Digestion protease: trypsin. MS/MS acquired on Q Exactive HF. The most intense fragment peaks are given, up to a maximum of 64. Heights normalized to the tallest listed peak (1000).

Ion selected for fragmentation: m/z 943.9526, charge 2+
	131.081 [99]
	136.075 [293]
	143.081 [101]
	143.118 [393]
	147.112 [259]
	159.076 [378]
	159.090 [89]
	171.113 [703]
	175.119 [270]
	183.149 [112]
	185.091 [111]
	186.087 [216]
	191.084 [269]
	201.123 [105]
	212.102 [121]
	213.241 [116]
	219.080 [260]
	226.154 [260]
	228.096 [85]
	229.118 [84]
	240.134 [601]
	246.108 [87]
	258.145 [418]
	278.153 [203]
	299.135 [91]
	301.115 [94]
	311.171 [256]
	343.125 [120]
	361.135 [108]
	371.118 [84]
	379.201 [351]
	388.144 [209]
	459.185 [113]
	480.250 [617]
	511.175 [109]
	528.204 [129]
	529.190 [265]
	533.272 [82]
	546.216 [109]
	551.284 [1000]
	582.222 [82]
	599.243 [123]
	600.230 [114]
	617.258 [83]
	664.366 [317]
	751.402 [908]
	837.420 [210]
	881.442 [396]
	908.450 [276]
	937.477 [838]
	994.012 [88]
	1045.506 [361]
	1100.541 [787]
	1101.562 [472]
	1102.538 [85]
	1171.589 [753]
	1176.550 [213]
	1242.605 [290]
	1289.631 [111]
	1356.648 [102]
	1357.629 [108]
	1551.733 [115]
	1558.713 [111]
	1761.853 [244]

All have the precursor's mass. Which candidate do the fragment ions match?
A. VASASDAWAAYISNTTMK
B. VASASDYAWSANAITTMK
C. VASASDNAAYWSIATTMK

C
Matched b and y ion counts: 8 for A, 9 for B and 15 for C.

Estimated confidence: 99%
Peak identities: 147.112: y1; 278.153: y2; 379.201: y3; 480.250: y4; 551.284: y5; 664.366: y6; 751.402: y7; 937.477: y8; 1100.541: y9; 1171.589: y10; 1242.605: y11; 1356.648: y12; 1558.713: y14; 171.113: b2; 258.145: b3; 533.272: y5-H2O; 240.134: b3-H2O; 311.171: b4-H2O; 143.118: a2; 131.081: int. AS-CO; 143.081: int. AA; 159.076: int. AS; 186.087: int. NA; 201.123: int. SI; 228.096: int. SAS-H2O; 246.108: int. SAS; 301.115: int. DNA; 361.135: int. SASD; 388.144: int. ASDN; 136.075: imm. Y; 159.090: imm. W